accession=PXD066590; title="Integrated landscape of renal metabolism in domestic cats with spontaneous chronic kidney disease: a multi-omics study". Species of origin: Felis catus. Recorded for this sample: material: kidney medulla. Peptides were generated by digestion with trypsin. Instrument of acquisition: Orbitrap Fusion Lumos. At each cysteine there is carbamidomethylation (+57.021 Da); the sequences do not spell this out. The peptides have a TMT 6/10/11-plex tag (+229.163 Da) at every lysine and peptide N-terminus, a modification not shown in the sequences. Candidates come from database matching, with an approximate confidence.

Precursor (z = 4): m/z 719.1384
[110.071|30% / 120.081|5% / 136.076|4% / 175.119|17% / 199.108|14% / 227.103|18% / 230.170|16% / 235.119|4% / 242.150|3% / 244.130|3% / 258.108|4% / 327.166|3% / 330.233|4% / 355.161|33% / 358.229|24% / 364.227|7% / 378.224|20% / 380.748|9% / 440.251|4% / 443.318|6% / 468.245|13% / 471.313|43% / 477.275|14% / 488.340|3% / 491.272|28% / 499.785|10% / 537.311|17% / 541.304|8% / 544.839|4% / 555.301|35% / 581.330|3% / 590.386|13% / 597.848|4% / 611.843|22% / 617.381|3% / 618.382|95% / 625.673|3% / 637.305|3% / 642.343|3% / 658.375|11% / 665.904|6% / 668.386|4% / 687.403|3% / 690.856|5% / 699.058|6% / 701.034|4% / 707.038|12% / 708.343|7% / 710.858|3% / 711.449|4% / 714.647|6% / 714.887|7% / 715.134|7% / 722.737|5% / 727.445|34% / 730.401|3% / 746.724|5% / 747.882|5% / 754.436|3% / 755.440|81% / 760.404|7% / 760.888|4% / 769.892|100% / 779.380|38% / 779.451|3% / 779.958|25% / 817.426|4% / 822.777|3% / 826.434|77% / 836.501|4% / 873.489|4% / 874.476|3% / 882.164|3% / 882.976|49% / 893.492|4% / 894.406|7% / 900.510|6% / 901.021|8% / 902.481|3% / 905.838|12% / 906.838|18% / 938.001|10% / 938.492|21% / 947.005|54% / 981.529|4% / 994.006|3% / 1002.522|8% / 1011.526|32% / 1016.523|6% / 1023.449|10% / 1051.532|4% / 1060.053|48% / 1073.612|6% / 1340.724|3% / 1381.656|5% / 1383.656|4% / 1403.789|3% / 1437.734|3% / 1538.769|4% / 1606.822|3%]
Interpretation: QLFHPEQLITGKEDAANNYAR
P(correct): 99%
Alternative assignments: none
Mods: only the fixed ones
Molecular formula: C122[13C]8H203N33[15N]2O38
Monoisotopic mass: 2872.5237 Da
Backbone bonds with an ion: 17 of 20
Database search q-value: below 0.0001
Neutral mass: 2872.524 Da
Stretches of unproven order: N17-A20
Fragment matches: 110.071 [Imm-H], 120.081 [Imm-F], 136.076 [Imm-Y], 175.119 [y1], 199.108 [int PE-CO], 227.103 [int PE], 230.170 [tag ion], 235.119 [int HP], 242.150 [int QL], 258.108 [int EQ], 330.233 [a1], 355.161 [int PEQ], 358.229 [b1], 378.224 [b4++], 443.318 [a2], 468.245 [int PEQL], 471.313 [b2], 491.272 [b6++], 555.301 [b7++], 581.330 [int PEQLI], 590.386 [a3], 611.843 [b8++], 618.382 [b3], 637.305 [y5], 668.386 [b9++], 690.856 [y10++], 699.058 [b14+++], 707.038 [y17+++], 708.343 [y6], 710.858 [y11-NH3++], 714.887 [prec-NH3++++], 715.134 [prec-NH3++++ isotope], 722.737 [b15+++], 727.445 [a4], 755.440 [b4], 760.888 [y12-H2O++], 769.892 [y12++], 779.380 [y7], 817.426 [y13-H2O++], 826.434 [y13++], 882.976 [y14++], 894.406 [y8], 938.001 [y15-H2O++], 938.492 [y15-NH3++], 947.005 [y15++], 981.529 [b6], 1002.522 [y16-H2O++], 1011.526 [y16++], 1023.449 [y9], 1051.532 [y17-NH3++], 1060.053 [y17++], 1437.734 [y11], 1538.769 [y12]